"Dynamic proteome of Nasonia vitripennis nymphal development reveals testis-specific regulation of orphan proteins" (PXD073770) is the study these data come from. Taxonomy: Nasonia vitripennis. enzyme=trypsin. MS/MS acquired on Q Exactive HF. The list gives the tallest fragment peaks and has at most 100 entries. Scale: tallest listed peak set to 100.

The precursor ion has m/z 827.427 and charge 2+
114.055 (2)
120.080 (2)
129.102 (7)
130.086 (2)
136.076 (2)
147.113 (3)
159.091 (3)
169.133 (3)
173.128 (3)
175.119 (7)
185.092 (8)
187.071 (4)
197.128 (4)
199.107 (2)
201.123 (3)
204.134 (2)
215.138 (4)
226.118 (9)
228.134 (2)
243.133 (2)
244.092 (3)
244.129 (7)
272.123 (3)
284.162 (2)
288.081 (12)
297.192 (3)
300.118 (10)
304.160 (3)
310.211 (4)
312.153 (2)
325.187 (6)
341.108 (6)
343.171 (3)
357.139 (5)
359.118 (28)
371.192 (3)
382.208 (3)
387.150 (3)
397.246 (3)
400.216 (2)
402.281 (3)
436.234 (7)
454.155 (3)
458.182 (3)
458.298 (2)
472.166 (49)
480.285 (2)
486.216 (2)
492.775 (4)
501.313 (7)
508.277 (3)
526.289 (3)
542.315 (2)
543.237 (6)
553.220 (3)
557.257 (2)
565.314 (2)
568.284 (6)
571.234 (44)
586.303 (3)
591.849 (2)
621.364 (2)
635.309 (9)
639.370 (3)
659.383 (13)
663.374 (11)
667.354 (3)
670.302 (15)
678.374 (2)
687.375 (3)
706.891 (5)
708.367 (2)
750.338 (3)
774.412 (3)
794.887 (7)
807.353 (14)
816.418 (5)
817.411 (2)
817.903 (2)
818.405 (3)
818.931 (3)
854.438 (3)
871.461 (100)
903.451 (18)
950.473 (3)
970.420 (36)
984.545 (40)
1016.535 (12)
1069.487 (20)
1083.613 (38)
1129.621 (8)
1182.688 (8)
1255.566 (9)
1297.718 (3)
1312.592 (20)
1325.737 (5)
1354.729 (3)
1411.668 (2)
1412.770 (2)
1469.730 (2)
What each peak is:
175.119 y1 +R
402.281 y3 +KV
659.383 y5 +QE
774.412 y6 +D
871.461 y7 +P
436.234 y7(2+)
984.545 y8 +I
492.775 y8(2+)
1083.613 y9 +V
542.315 y9(2+)
1182.688 y10 +V
591.849 y10(2+)
1297.718 y11 +D
1354.729 y12 +G
114.055 b1 +(+42.01)-A
185.092 b2 +A
300.118 b3 +D
357.139 b4 +G
472.166 b5 +D
571.234 b6 +V
670.302 b7 +V
854.438 y7-NH3
454.155 b5-H2O
553.220 b6-H2O
272.123 a3
543.237 a6
187.071 int AD
244.092 int DQ
288.081 int DGD
310.211 int VIP
359.118 int ADGD
371.192 int GDVV
387.150 int DGDV
Ranked matches: {"(+42.01)-AADGDVVIPDQEKVR": 0.99}
Formula: C70H116N20O26; Explained intensity: 56%; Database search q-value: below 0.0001; Protein match: F-actin-capping protein subunit alpha (100123517, A0A7M7G7P7); Location: 2-16
Further peaks fit a co-eluting peptide: AATVGWVYGDSTSGQR, charge 2, m/z 827.90; its peaks: b3 244.129, b5 400.216, y6 635.309, y7 750.338, y8 807.353, y9 970.420, y10 1069.487, y11 1255.566, y12 1312.592